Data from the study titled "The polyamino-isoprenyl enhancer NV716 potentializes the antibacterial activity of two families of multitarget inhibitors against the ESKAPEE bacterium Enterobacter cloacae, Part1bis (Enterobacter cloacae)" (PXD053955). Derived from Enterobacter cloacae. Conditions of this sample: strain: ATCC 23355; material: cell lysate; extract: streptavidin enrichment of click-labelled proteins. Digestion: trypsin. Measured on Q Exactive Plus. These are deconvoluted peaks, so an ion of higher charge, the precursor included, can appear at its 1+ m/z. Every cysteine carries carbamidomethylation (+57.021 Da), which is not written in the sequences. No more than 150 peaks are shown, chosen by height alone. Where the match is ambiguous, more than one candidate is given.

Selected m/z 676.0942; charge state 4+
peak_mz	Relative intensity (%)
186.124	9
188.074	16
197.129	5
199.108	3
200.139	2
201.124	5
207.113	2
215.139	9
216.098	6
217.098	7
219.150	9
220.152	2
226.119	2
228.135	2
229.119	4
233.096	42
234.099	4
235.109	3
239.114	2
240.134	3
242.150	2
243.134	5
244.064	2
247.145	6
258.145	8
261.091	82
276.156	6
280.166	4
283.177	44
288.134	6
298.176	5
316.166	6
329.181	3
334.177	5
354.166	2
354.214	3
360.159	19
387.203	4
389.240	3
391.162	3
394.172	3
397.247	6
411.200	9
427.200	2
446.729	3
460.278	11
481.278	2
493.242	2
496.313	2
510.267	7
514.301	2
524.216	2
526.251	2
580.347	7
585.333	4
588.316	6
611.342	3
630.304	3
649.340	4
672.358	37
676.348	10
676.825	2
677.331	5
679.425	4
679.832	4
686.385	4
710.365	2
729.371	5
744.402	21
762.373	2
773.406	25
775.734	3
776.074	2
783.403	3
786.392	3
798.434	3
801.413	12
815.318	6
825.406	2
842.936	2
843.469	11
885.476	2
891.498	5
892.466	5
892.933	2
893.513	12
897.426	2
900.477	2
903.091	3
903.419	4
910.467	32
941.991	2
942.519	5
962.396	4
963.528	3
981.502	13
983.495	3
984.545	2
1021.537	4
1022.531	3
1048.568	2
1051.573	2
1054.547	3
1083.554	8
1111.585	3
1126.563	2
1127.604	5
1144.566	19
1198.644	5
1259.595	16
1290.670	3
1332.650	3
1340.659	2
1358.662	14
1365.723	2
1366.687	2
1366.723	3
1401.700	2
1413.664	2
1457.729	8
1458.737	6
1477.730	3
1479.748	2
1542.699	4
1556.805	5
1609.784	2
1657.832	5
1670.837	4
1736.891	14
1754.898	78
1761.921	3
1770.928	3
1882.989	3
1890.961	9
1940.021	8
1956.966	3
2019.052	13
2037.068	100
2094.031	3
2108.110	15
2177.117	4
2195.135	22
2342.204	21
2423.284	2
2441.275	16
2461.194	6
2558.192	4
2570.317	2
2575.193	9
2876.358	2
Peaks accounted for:
m/z 276.156: y_2 +EK
m/z 389.240: y_3 +L
m/z 460.278: y_4 +A
m/z 672.358: y_6 +PD
m/z 773.406: y_7 +T
m/z 387.203: y_7(2+)
m/z 910.467: y_8 +H
m/z 981.502: y_9 +A
m/z 1144.566: y_10 +Y
m/z 1259.595: y_11 +D
m/z 630.304: y_11(2+)
m/z 1358.662: y_12 +V
m/z 679.832: y_12(2+)
m/z 1457.729: y_13 +V
m/z 729.371: y_13(2+)
m/z 1556.805: y_14 +V
m/z 1657.832: y_15 +T
m/z 1754.898: y_16 +P
m/z 1882.989: y_17 +K
m/z 1940.021: y_18 +G
m/z 2037.068: y_19 +P
m/z 2108.110: y_20 +A
m/z 1054.547: y_20(2+)
m/z 2195.135: y_21 +S
m/z 2342.204: y_22 +F
m/z 2441.275: y_23 +V
m/z 2570.317: y_24 +E
m/z 261.091: b_2 +ME
m/z 360.159: b_3 +V
m/z 258.145: y_2-H2O
m/z 446.729: y_8-H2O(2+)
m/z 1126.563: y_10-H2O
m/z 1340.659: y_12-H2O
m/z 1736.891: y_16-H2O
m/z 2019.052: y_19-H2O
m/z 2177.117: y_21-H2O
m/z 2423.284: y_23-H2O
m/z 233.096: a_2
m/z 186.124: internal GK
m/z 199.108: internal PT
m/z 201.124: internal TV
m/z 207.113: internal FS-CO
m/z 215.139: internal LE-CO
m/z 217.098: internal FS-H2O
m/z 219.150: internal VF-CO
m/z 226.119: internal APG
m/z 229.119: internal EV
m/z 235.109: internal FS
m/z 239.114: internal HT
m/z 243.134: internal LE
m/z 247.145: internal VF
m/z 280.166: internal PTV-H2O
m/z 283.177: internal PGK
m/z 298.176: internal PTV
m/z 316.166: internal VFS-H2O
m/z 334.177: internal VFS
m/z 354.214: internal APGK
m/z 397.247: internal PTVV
m/z 481.278: internal PGKPT
m/z 496.313: internal PTVVV
m/z 526.251: internal PDALE
m/z 580.347: internal PGKPTV
m/z 611.342: internal PTVVVD
m/z 220.152: internal VF-CO isotope
m/z 234.099: a_2 isotope
m/z 1458.737: y_13 isotope
Likeliest peptide: MEVFSAPGKPTVVVDYAHTPDALEK - 99%
Mods: none | Precursor mass error: +0.3 ppm | Intensity explained: 71% | Bond coverage: 22 of 24 | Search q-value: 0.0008 | Observed mass: 2700.348 Da | Order taken from the database: P20-D21, E24-K25